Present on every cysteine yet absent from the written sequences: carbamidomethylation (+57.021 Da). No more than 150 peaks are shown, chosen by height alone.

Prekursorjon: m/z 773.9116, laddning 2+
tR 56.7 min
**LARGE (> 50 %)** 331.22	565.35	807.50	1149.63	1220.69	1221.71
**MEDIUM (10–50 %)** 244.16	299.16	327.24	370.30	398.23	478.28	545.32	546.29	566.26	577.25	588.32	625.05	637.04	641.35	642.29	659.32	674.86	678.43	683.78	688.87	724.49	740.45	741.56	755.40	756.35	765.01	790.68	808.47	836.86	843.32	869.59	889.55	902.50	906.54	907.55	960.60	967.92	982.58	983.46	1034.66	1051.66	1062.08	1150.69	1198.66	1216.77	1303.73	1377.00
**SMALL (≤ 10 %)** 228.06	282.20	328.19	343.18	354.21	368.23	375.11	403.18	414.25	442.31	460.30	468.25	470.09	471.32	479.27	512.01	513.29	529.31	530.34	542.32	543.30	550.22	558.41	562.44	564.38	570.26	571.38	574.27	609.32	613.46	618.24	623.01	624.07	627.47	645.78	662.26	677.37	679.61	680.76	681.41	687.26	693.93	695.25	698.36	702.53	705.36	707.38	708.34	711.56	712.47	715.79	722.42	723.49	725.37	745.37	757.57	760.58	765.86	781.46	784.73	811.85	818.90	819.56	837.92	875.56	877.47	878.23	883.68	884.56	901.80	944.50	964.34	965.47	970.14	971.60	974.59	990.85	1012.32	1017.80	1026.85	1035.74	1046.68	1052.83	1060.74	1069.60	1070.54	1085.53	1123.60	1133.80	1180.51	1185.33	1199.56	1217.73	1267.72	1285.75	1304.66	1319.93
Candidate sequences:
1. VAGVADQVELSFSPK	high, 99%
Chemical formula: C69H111N17O23; Error: +3.1 ppm; Cleavages seen: 12 of 14; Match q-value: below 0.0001; Source protein: Uncharacterized protein (L860_00850, A0A9X5LUT5); Residues: 303-317; Precursor neutral mass: 1545.809 Da
Annotation: 244.16 -> y2 | 331.22 -> y3 | 478.28 -> y4 | 565.35 -> y5 | 678.43 -> y6 | 807.50 -> y7 | 906.54 -> y8 | 1034.66 -> y9 | 1149.63 -> y10 | 1220.69 -> y11 | 688.87 -> y13++ | 724.49 -> y14++ | 327.24 -> b4 | 398.23 -> b5 | 513.29 -> b6 | 641.35 -> b7 | 740.45 -> b8 | 869.59 -> b9 | 982.58 -> b10 | 1069.60 -> b11 | 1216.77 -> b12 | 1303.73 -> b13 | 460.30 -> y4-H2O | 889.55 -> y8-NH3 | 722.42 -> b8-H2O | 1051.66 -> b11-H2O | 1198.66 -> b12-H2O | 1285.75 -> b13-H2O | 299.16 -> a4 | 370.30 -> a5 | 765.01 -> prec-H2O++ | 479.27 -> y4 13C | 566.26 -> y5 13C | 642.29 -> b7 13C | 679.61 -> y6 13C | 741.56 -> b8 13C | 808.47 -> y7 13C | 907.55 -> y8 13C | 983.46 -> b10 13C | 1035.74 -> y9 13C | 1052.83 -> b11-H2O 13C | 1150.69 -> y10 13C | 1217.73 -> b12 13C | 1221.71 -> y11 13C | 1304.66 -> b13 13C

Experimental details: Sample: Cutibacterium granulosum DSM 20700. Protease for the digest: trypsin. Instrument used: Orbitrap Fusion Lumos. Fragmentation used: CID. The fragment scans are low resolution (about ±0.5 m/z).